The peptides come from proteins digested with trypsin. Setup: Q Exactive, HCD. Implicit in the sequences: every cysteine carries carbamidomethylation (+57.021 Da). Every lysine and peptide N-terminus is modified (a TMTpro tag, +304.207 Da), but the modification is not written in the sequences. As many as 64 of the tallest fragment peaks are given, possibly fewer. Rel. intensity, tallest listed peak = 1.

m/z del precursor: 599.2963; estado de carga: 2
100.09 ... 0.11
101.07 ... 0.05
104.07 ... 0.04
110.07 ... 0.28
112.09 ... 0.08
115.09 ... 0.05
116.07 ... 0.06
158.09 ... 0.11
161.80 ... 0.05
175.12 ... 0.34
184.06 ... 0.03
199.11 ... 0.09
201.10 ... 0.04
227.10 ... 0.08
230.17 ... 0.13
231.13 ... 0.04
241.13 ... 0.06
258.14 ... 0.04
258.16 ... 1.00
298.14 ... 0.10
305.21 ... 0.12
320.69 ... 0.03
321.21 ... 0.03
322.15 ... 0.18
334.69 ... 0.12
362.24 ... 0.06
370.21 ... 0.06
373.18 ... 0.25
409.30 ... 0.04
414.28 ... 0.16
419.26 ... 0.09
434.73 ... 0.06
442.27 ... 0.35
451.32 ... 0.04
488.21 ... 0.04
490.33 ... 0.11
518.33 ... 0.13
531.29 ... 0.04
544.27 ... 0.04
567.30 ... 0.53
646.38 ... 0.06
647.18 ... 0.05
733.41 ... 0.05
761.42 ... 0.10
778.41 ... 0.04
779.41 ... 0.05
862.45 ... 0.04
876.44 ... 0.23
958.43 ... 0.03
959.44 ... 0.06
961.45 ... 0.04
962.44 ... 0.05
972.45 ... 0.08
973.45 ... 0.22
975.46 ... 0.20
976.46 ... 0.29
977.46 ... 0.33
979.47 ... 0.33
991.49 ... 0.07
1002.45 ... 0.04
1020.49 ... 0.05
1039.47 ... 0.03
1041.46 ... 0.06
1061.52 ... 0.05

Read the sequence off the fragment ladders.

Taking the precursor at m/z 599.2963 with its charge of 2+, we get a neutral mass of 1196.578 Da.

b ions, from the N-terminus, starting at a proton (1.007):
b1 362.24: +361.23 = G with the terminal +304.21
b2 419.26: +57.02 = G
b3 518.33: +99.07 = V
b4 646.38: +128.05 = Q
b5 761.42: +115.04 = D
b6 876.44: +115.02 = D
Gap between the last b ion and the whole peptide (MH+, less water): 303.13 = a gap that may be M(+15.99) + R (this step gives no order)

Result: GGVQDD[gap 303.13], incomplete where a mass is shown.

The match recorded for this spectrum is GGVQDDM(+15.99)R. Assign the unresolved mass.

M(+15.99)R weighs 303.137, for the gap of 303.13.
The peptide's calculated mass is 1196.578 Da.

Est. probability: 99%
Annotated peaks: 175.12: y1, 322.15: y2, 362.24: b1, 419.26: b2, 518.33: b3, 646.38: b4, 761.42: b5, 876.44: b6, 158.09: y1-NH3, 258.16: y2-CH4SO, 373.18: y3-CH4SO, 488.21: y4-CH4SO, 490.33: a3, 733.41: a5, 567.30: precursor-CH4SO²⁺, 101.07: Imm-Q, 112.09: Imm-R-NH3, 305.21: intact tag